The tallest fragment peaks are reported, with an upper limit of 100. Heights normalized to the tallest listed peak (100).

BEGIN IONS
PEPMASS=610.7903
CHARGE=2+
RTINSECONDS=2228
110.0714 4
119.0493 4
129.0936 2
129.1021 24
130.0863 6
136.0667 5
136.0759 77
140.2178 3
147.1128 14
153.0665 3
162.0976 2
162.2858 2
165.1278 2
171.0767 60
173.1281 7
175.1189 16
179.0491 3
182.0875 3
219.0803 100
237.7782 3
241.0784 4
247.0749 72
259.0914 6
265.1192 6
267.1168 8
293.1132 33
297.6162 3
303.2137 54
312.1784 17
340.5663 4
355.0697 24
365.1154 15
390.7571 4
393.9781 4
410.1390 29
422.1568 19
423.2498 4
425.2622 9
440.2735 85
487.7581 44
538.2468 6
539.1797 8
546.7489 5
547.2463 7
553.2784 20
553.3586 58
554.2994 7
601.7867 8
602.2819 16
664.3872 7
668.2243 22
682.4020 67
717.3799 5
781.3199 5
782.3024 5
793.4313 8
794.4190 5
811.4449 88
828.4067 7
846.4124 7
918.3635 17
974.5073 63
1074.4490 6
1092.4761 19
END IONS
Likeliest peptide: DMYEEIHRK (near certain, 99%)
Modifications: none | Molecular formula: C52H81N15O17S | Precursor mass error: +0.4 ppm | Cleavages seen: 8 of 8 | Protein match: COP9 signalosome complex subunit 1 (GPS1, Q13098) | Species: Homo sapiens
Identified fragments:
- 147.1128: y(1)
- 303.2137: y(2)
- 440.2735: y(3)
- 553.3586: y(4)
- 682.4020: y(5)
- 811.4449: y(6)
- 974.5073: y(7)
- 487.7581: y(7)++
- 553.2784: y(8)++
- 247.0749: b(2)
- 410.1390: b(3)
- 539.1797: b(4)
- 668.2243: b(5)
- 918.3635: b(7)
- 129.1021: y(1)-H2O
- 130.0863: y(1)-NH3
- 423.2498: y(3)-NH3
- 664.3872: y(5)-H2O
- 793.4313: y(6)-H2O
- 794.4190: y(6)-NH3
- 219.0803: a(2)
- 601.7867: precursor-H2O++
- 602.2819: precursor-NH3++
- 259.0914: int(EE)
- 265.1192: int(YE-CO)
- 293.1132: int(YE)
- 422.1568: int(YEE)
- 110.0714: immonium H
- 136.0759: immonium Y

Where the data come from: Species sampled: Homo sapiens. Fragmented by HCD.